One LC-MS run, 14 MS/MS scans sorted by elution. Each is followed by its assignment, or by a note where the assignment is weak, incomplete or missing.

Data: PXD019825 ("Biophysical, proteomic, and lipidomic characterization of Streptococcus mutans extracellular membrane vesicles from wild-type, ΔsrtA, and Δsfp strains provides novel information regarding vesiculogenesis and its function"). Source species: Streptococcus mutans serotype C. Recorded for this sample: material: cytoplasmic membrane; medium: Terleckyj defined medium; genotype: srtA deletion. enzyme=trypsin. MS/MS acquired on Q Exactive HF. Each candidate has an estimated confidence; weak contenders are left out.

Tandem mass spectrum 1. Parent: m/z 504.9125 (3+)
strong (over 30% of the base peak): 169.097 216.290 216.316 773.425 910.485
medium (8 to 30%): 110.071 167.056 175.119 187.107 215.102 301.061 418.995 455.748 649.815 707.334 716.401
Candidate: VDGMEAHGNSQIVR (very likely, 90%)
Chemical formula: C61H101N21O22S
Precursor error: +0.4 ppm
Intensity explained: 67%
Backbone bonds with an ion: 6 of 13
Residues whose order the peaks leave open: G3-A6, N9-V13
Annotation: immonium H 110.071, y(1) 175.119, a(2) 187.107, b(2) 215.102, y(8)++ 455.748, y(12)++ 649.815, y(13)++ 707.334, y(6) 716.401, y(7) 773.425, y(8) 910.485

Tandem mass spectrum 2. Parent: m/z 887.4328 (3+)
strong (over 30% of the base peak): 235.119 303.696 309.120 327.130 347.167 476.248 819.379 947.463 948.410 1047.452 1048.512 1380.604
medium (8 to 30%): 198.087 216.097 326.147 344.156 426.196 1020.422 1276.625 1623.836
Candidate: QSQVENDHVFSIDLTKDEVSNQK (very likely, 90%)
Chemical formula: C112H178N32O43
Precursor error: +1.5 ppm
Intensity explained: 52%
Backbone bonds with an ion: 8 of 22
Residues whose order the peaks leave open: Q1-S2, V4-V9, F10-I12, D13-L14, D17-V19, S20-K23
Annotation: b(2)-H2O 198.087, b(2) 216.097, b(3)-H2O 326.147, b(3)-NH3 327.130, b(3) 344.156, b(4)-NH3 426.196, y(4) 476.248, y(7) 819.379, y(8) 947.463, b(9)-NH3 1020.422, y(9) 1048.512, y(11) 1276.625, y(14) 1623.836

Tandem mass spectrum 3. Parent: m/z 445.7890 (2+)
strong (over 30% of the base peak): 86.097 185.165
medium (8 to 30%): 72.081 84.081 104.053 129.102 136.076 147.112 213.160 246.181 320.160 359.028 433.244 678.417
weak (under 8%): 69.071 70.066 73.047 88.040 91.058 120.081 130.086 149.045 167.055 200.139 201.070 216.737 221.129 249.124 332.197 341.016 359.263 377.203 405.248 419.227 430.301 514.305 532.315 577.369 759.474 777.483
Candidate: IVTFALVK (near certain, 99%)
Chemical formula: C44H75N9O10
Precursor error: -0.3 ppm
Intensity explained: 75%
Backbone bonds with an ion: 7 of 7
Residues whose order the peaks leave open: none
Annotation: immonium V 72.081, immonium K-NH3 84.081, immonium L/I 86.097, immonium F 120.081, y(1)-H2O 129.102, y(1)-NH3 130.086, y(1) 147.112, a(2) 185.165, b(2) 213.160, int(TF-CO) 221.129, y(2) 246.181, int(TF) 249.124, int(TFA) 320.160, int(FAL) 332.197, y(3) 359.263, int(VTFA) 419.227, y(4) 430.301, int(TFAL) 433.244, b(5)-H2O 514.305, b(5) 532.315, y(5) 577.369, y(6) 678.417, y(7)-H2O 759.474, y(7) 777.483

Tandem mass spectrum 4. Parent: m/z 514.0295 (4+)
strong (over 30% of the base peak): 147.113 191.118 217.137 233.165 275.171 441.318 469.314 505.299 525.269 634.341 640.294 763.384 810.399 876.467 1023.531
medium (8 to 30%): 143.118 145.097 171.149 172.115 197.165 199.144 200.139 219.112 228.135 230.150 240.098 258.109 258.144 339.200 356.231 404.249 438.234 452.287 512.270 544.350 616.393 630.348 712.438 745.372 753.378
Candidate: KINIFNQTAFLEETKEK (near certain, 99%)
Chemical formula: C93H149N23O29
Precursor error: -0.1 ppm
Intensity explained: 53%
Backbone bonds with an ion: 9 of 16
Residues whose order the peaks leave open: K1-N3, F5-A9, K15-E16
Annotation: y(1) 147.113, int(AF-CO) 191.118, int(IN-CO) 200.139, int(AF) 219.112, int(IN) 228.135, int(TK) 230.150, y(2)-H2O 258.144, b(3)-NH3 339.200, b(3) 356.231, y(3) 404.249, a(4) 441.318, b(4)-NH3 452.287, b(4) 469.314, y(4) 505.299, y(8)++ 512.270, y(5) 634.341, y(6)-H2O 745.372, y(6) 763.384, y(7) 876.467, y(8) 1023.531

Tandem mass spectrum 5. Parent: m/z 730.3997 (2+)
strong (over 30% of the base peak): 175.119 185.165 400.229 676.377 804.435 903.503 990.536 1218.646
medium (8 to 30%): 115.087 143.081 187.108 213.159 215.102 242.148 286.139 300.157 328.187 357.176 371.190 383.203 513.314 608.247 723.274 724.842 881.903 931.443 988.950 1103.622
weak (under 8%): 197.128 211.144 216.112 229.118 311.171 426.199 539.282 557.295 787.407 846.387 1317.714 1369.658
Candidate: AAVDLSVQYIPQR (near certain, 99%)
Chemical formula: C65H106N18O20
Precursor error: +1.2 ppm
Intensity explained: 74%
Backbone bonds with an ion: 10 of 12
Residues whose order the peaks leave open: P11-Q12
Annotation: a(2) 115.087, b(2) 143.081, y(1) 175.119, int(SV) 187.108, int(IP) 211.144, int(VD) 215.102, int(DL) 229.118, b(3) 242.148, int(AVD) 286.139, int(VDL) 328.187, b(4) 357.176, y(3)-NH3 383.203, y(3) 400.229, y(4) 513.314, b(6)-H2O 539.282, b(6) 557.295, y(5) 676.377, y(6)-NH3 787.407, y(6) 804.435, y(7) 903.503, y(8) 990.536, y(9) 1103.622, y(10) 1218.646, y(11) 1317.714

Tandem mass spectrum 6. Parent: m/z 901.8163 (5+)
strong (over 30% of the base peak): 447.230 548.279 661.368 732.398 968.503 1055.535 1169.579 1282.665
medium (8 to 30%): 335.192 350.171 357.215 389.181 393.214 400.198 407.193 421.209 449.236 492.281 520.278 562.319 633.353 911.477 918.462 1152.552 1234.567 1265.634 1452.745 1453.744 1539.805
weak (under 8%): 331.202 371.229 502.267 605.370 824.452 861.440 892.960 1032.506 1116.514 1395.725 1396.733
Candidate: VHYYHADSGELQVNRFEADKDGNWYYLDSNGEALTGSQR (very likely, 90%)
Chemical formula: C197H282N56O67
Precursor error: +1.6 ppm
Intensity explained: 29%
Backbone bonds with an ion: 10 of 38
Residues whose order the peaks leave open: V1-Y3, Y4-D19, K20-L27, D28-S29, G36-R39
Annotation: b(3) 400.198, y(4) 447.230, y(5) 548.279, y(6) 661.368, y(7) 732.398, y(8) 861.440, y(9) 918.462, y(10) 1032.506, b(19)++ 1116.514, y(12) 1234.567
Another precursor seems to contribute: VYSGILNSGSYVLNTSK, charge 2, m/z 901.47; its peaks: y(3) 335.192, b(3) 350.171, b(4) 407.193, y(4) 449.236, b(5) 520.278, y(5) 562.319, y(7) 824.452, y(8) 911.477, y(9) 968.503, y(10) 1055.535, y(11) 1169.579, y(12) 1282.665, y(15) 1539.805

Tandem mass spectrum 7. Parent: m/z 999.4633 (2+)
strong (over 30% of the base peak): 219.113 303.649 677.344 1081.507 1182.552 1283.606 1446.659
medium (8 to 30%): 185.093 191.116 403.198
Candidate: FATTMYTTFEQSDNLTK (very likely, 90%)
Chemical formula: C88H132N20O31S
Precursor error: +1.6 ppm
Intensity explained: 87%
Backbone bonds with an ion: 6 of 16
Residues whose order the peaks leave open: F1-A2, T3-M5, F9-Q11, S12-K17
Annotation: a(2) 191.116, b(2) 219.113, b(4)-H2O 403.198, y(6) 677.344, y(9) 1081.507, y(10) 1182.552, y(11) 1283.606, y(12) 1446.659

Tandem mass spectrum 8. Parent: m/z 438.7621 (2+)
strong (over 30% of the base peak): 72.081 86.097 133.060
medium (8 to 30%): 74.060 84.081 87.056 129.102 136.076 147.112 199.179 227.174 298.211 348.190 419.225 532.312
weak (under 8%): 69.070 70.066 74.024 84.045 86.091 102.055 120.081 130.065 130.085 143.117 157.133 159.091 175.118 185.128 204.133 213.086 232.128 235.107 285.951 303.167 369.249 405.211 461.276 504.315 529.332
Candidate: ILALYAVN (near certain, 98%)
Chemical formula: C42H69N9O11
Precursor error: -2.3 ppm
Intensity explained: 73%
Backbone bonds with an ion: 5 of 7
Residues whose order the peaks leave open: L4-Y5
Annotation: immonium V 72.081, immonium L/I 86.097, immonium N 87.056, y(1) 133.060, immonium Y 136.076, int(LA-CO) 157.133, int(LA) 185.128, a(2) 199.179, b(2) 227.174, y(2) 232.128, int(YA) 235.107, b(3) 298.211, y(3) 303.167, int(ALY) 348.190, int(ALYA) 419.225, int(LALY) 461.276

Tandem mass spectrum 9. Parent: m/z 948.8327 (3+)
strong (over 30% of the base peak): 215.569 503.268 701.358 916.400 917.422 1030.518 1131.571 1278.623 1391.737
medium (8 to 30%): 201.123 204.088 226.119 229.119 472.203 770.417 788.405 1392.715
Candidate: DLNELGVKADGNKVIFTLESPTPQMK (very likely, 90%)
Chemical formula: C125H206N32O41S
Precursor error: +0.8 ppm
Intensity explained: 68%
Backbone bonds with an ion: 10 of 25
Residues whose order the peaks leave open: D1-L2, N3-E4, L5-V14, P21-T22, P23-K26
Annotation: a(2) 201.123, int(PQ) 226.119, b(2) 229.119, b(4) 472.203, y(4) 503.268, y(6) 701.358, y(7) 788.405, y(8) 917.422, y(9) 1030.518, y(10) 1131.571, y(11) 1278.623, y(12) 1391.737

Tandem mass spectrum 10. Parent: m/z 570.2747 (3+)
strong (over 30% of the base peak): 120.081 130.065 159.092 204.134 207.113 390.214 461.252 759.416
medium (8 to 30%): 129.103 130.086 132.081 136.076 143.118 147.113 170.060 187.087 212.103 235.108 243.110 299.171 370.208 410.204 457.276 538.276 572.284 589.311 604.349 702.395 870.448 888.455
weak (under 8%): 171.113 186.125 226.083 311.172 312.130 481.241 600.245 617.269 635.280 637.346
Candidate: SFNQSAWEGLQAWGK (near certain, 99%)
Chemical formula: C78H109N21O23
Precursor error: +1.0 ppm
Intensity explained: 74%
Backbone bonds with an ion: 10 of 14
Residues whose order the peaks leave open: S1-F2, N3-A6
Annotation: immonium F 120.081, y(1)-H2O 129.103, y(1)-NH3 130.086, int(GL-CO) 143.118, y(1) 147.113, immonium W 159.092, int(GL) 171.113, y(2)-H2O 186.125, y(2) 204.134, a(2) 207.113, b(2) 235.108, int(NQ) 243.110, int(GLQ) 299.171, int(GLQA) 370.208, y(3) 390.214, y(4) 461.252, y(5)-NH3 572.284, y(5) 589.311, b(6)-H2O 617.269, b(6) 635.280, y(6) 702.395, y(7) 759.416, y(8)-H2O 870.448, y(8) 888.455
Another precursor seems to contribute: VPGFHVVKPEGAFYFFPNVK, charge 4, m/z 570.56; its peaks: y(4) 457.276, b(5) 538.276, y(5) 604.349, b(6) 637.346

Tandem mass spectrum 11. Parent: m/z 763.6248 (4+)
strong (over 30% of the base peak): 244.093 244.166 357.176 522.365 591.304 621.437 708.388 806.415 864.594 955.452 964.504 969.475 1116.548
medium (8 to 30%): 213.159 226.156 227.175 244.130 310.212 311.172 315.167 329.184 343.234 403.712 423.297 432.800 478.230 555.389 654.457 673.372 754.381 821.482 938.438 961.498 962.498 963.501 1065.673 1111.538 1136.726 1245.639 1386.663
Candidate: GDAIIITDVGQHQMWAAQFYPYKNER (toss-up, 60%)
Annotation: b(3) 244.093, a(4) 329.184, b(4) 357.176, y(6)++ 403.712, y(6) 806.415, y(7) 969.475, y(8) 1116.548, y(11) 1386.663

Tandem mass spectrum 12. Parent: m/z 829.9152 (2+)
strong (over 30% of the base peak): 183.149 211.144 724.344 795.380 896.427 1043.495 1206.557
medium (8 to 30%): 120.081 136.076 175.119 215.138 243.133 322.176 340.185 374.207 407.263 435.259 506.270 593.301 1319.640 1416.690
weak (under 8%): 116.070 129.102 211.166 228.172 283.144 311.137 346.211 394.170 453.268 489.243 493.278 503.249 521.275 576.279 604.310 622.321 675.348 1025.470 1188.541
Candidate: ELPIYFTAMSPSFR (near certain, 99%)
Chemical formula: C78H115N17O21S
Precursor error: -0.9 ppm
Intensity explained: 93%
Backbone bonds with an ion: 10 of 13
Residues whose order the peaks leave open: E1-L2, P11-F13
Annotation: immonium F 120.081, immonium Y 136.076, y(1) 175.119, int(LP-CO) 183.149, int(LP) 211.144, a(2) 215.138, b(2) 243.133, int(YF-CO) 283.144, int(YF) 311.137, b(3)-H2O 322.176, b(3) 340.185, int(PIY) 374.207, b(4)-H2O 435.259, b(4) 453.268, y(4)-NH3 489.243, y(4) 506.270, int(PIYF) 521.275, y(5)-NH3 576.279, y(5) 593.301, int(PIYFT) 622.321, y(6) 724.344, y(7) 795.380, y(8) 896.427, y(9) 1043.495, y(10)-H2O 1188.541, y(10) 1206.557, y(11) 1319.640, y(12) 1416.690

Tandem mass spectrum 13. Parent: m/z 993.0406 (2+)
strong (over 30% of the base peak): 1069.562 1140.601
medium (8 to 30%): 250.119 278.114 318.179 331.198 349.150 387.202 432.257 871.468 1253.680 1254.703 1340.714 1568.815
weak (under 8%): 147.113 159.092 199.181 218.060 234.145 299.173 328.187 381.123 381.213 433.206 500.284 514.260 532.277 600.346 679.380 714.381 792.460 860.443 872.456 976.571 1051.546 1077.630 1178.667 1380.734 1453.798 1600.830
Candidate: FGIVDLSLAPTPAVGDSVAR (very likely, 90%)
Chemical formula: C89H145N23O28
Precursor error: +1.9 ppm
Intensity explained: 66%
Backbone bonds with an ion: 9 of 19
Residues whose order the peaks leave open: F1-I3, P10-T11, P12-D16, S17-R20
Annotation: b(3) 318.179, int(IVD) 328.187, y(4) 432.257, b(5)-H2O 514.260, b(5) 532.277, b(7)-H2O 714.381, y(9) 871.468, y(11)-H2O 1051.546, y(11) 1069.562, y(12) 1140.601, y(13) 1253.680, y(14) 1340.714, y(15) 1453.798, y(16) 1568.815

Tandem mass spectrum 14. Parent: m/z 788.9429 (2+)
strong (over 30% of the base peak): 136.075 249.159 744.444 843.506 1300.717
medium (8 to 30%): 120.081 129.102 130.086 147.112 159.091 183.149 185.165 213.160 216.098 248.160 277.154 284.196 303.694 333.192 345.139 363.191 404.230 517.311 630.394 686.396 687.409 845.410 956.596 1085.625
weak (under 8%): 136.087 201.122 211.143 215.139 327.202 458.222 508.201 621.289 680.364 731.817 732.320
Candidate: IYSQEIVNLLAWK (near certain, 99%)
Chemical formula: C75H117N17O20
Precursor error: +3.3 ppm
Intensity explained: 80%
Backbone bonds with an ion: 10 of 12
Residues whose order the peaks leave open: I1-Y2, S3-Q4
Annotation: y(1)-H2O 129.102, y(1)-NH3 130.086, immonium Y 136.075, y(1) 147.112, immonium W 159.091, int(IV-CO) 185.165, int(IV) 213.160, int(SQ) 216.098, a(2) 249.159, b(2) 277.154, int(IVN) 327.202, y(2) 333.192, int(SQE) 345.139, y(3) 404.230, int(SQEI) 458.222, int(YSQE) 508.201, y(4) 517.311, b(5) 621.289, y(5) 630.394, y(6) 744.444, y(7) 843.506, y(8) 956.596, y(9) 1085.625, y(11) 1300.717